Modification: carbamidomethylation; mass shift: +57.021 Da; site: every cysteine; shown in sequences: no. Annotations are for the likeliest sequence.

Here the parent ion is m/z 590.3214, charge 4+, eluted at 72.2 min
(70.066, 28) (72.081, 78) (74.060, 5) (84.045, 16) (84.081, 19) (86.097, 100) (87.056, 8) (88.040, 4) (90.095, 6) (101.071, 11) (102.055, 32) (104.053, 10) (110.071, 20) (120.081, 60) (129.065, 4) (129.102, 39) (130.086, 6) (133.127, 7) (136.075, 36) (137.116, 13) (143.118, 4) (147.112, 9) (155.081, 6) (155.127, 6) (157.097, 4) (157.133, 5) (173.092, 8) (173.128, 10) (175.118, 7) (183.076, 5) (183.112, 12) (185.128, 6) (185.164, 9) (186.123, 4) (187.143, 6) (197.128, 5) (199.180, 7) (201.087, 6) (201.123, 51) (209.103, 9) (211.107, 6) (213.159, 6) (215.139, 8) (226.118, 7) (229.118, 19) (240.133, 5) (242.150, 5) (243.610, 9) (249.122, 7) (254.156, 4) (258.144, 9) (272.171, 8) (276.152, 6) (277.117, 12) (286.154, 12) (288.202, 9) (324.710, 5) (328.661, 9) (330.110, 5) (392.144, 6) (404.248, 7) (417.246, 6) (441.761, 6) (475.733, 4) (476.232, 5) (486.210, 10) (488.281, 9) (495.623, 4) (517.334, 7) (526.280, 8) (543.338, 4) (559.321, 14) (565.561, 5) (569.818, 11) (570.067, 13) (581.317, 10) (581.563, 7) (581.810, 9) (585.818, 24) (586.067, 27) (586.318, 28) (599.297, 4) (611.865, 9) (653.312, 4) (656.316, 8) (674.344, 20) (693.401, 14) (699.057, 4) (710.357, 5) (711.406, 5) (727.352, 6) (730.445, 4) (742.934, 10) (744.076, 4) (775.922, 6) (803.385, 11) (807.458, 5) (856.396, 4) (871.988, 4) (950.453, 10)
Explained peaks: 147.11 y1 +K | 74.06 y1 2+ | 276.15 y2 +E | 404.25 y3 +K | 517.33 y4 +I | 730.45 y6 +NV | 543.34 y9 2+ +NLK | 611.87 y10 2+ +H | 693.40 y11 2+ +Y | 742.93 y12 2+ +V | 495.62 y12 3+ | 807.46 y13 2+ +E | 581.32 y15 3+ +GA | 201.09 b2 +EA | 129.10 y1-H2O | 130.09 y1-NH3 | 258.14 y2-H2O | 183.08 b2-H2O | 330.11 b3-H2O | 486.21 b4-H2O | 243.61 b4-H2O 2+ | 599.30 b5-H2O | 656.32 b6-H2O | 328.66 b6-H2O 2+ | 727.35 b7-H2O | 856.40 b8-H2O | 102.06 a1 | 173.09 a2 | 585.82 prec-H2O 4+ | 586.07 prec-NH3 4+ | 101.07 internal GA-CO | 129.07 internal GA | 185.16 internal VI-CO | 201.12 internal EV-CO | 211.11 internal EV-H2O | 213.16 internal VI | 229.12 internal EV | 242.15 internal IGA | 72.08 imm V | 84.05 imm E-H2O | 84.08 imm K-NH3 | 86.10 imm L/I | 87.06 imm N | 104.05 imm M | 110.07 imm H | 136.08 imm Y | 586.32 prec-NH3 4+ 13C
Sequence: EAM[+15.9949]RIGAEVYHNLKNVIKEK
Match probability: 99%
Alternatives: nothing close
Molecular formula: C103H172N30O31S; Calculated monoisotopic mass: 2357.2526 Da; Cleavages seen: 12 of 19; Order taken from the database: E1-A2, M3-I5, G6-A7, N12-K14, N15-V16

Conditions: Sample origin: Homo sapiens. Recorded for this sample: strain: U2OS; material: cells; method: SILAC labelling, Q Exactive. Proteolytic enzyme: trypsin. Precursor fragmentation: HCD.